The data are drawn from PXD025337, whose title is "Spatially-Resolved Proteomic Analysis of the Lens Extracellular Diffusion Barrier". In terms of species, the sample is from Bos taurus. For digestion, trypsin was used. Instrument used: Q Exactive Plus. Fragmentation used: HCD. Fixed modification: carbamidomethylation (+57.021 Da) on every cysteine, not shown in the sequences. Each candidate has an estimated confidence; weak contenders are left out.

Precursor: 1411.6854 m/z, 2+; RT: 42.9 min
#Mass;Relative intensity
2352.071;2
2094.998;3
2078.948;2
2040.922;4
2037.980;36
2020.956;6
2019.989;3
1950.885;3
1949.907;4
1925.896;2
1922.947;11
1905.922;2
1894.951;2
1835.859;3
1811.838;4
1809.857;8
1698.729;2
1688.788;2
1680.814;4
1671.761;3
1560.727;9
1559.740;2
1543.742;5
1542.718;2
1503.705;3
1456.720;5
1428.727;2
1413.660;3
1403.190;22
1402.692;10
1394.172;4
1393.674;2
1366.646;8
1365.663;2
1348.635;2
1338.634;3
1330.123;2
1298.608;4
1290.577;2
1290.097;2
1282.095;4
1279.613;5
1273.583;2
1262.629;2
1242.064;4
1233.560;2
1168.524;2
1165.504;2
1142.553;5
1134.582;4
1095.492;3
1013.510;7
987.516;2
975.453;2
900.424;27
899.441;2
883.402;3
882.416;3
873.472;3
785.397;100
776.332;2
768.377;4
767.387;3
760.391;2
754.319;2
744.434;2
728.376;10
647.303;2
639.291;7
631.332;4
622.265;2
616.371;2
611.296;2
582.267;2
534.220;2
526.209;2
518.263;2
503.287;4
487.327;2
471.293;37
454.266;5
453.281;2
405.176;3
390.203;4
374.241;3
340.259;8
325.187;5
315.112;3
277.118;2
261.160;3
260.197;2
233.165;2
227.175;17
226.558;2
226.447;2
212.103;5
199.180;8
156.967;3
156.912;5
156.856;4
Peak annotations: 785.397 [y7+] | 471.293 [y4+] | 2037.980 [b17+] | 900.424 [y8+] | 1403.190 [prec-H2O++ iso1] | 227.175 [b2+] | 1922.947 [b16+] | 1402.692 [prec-H2O++] | 728.376 [y6+] | 1560.727 [y14+] | 340.259 [b3+] | 1366.646 [y12+] | 199.180 [a2+] | 1809.857 [b15+] | 1013.510 [y9+] | 2020.956 [b17-NH3+] | 1456.720 [b12+] | 212.103 [int(PN)] | 1543.742 [b13+] | 325.187 [int(PNL)] | 454.266 [y4-NH3+] | 1279.613 [y11+] | 1142.553 [y10+] | 1134.582 [b9+] | 631.332 [y5+] | 1298.608 [y22++] | 503.287 [int(IIFE)] | 1680.814 [b14+] | 1242.064 [y21++] | 768.377 [y7-NH3+] | 390.203 [int(IFE)] | 1282.095 [b22++] | 1949.907 [y17+] | 2094.998 [b18+] | 883.402 [y8-NH3+] | 1503.705 [y13+] | 374.241 [y3+] | 873.472 [b7+] | 1338.634 [b23++] | 315.112 [int(GPC)] | 1835.859 [y16+] | 261.160 [int(IF)] | 1671.761 [y15-NH3+] | 405.176 [int(FEQ)] | 1095.492 [y19-NH3++] | 616.371 [b5+] | 277.118 [int(FE)] | 260.197 [y2+] | 1428.727 [a12+] | 233.165 [int(IF-CO)] | 2078.948 [y18+] | 744.434 [b6+] | 987.516 [b8+] | 1688.788 [y15+] | 1168.524 [y20++] | 1348.635 [y12-H2O+] | 1894.951 [a16+] | 1542.718 [y14-H2O+] | 2352.071 [b20+] | 487.327 [b4+] | 1273.583 [b22-NH3++] | 1330.123 [b23-NH3++] | 453.281 [y4-H2O+] | 1233.560 [y21-NH3++] | 534.220 [int(FEQE)] | 975.453 [y17++] | 518.263 [int(IFEQ)] | 1290.097 [y22-NH3++] | 1262.629 [b10+] | 1905.922 [b16-NH3+]
Matches:
1) IIIFEQENFQGHSHELN[Deamidated]GPCPNLK (prob. 0.99)
Modifications: deamidation on N17
Molecular formula: C125H188N34O39S
Bond coverage: 22 of 23
Protein match: Beta-crystallin B2 (CRYBB2, P02522)
Position in protein: 19-42
Measured neutral mass: 2821.356 Da